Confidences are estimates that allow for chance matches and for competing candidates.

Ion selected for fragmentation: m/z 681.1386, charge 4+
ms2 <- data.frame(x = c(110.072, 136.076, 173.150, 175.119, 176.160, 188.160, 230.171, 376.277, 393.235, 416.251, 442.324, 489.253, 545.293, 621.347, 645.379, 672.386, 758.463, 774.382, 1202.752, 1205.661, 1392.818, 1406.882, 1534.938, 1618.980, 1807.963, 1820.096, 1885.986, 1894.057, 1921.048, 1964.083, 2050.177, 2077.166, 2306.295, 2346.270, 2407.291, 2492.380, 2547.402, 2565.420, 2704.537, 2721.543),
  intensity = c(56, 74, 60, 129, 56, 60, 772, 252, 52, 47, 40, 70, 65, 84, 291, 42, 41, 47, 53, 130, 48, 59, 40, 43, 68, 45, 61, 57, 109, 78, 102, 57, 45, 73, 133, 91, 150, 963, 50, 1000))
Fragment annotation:
y1 +K(+229.16)	376.277
y4 +PGD	645.379
y5 +L	758.463
y7 +SK(+229.16)	1202.752
y10 +MK(+229.16)E	1820.096
y14	2306.295
b1 +(+229.16)-W	416.251
b2 +E	545.293
b10	1964.083
b11 +L	2077.166
b14 +PGD	2346.270
precursor	2721.543
cleaved tag	230.171
Rank 1: (+229.16)-WEVEEMK(+229.16)ESK(+229.16)LPGDK(+229.16) - 99%
Formula: C111[13C]16H205N23[15N]4O35S
Calculated mass: 2720.5230 Da
Mass error: +0.8 ppm
Species: Homo sapiens
Order taken from the database: V3-E5, M6-E8, S9-K10, P12-D14

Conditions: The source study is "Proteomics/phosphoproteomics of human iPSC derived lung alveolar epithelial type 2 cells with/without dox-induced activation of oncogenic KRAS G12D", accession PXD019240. Organism: Homo sapiens. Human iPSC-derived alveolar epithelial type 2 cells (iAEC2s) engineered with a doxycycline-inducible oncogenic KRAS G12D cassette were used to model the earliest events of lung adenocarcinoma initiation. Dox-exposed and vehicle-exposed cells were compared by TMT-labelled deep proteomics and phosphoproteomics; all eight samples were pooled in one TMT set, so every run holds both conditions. Enzymatic digestion was performed using trypsin. The mass spectrometer used for acquisition was Q Exactive HF-X. Charge deconvolution was applied to those fragments whose charge was readable.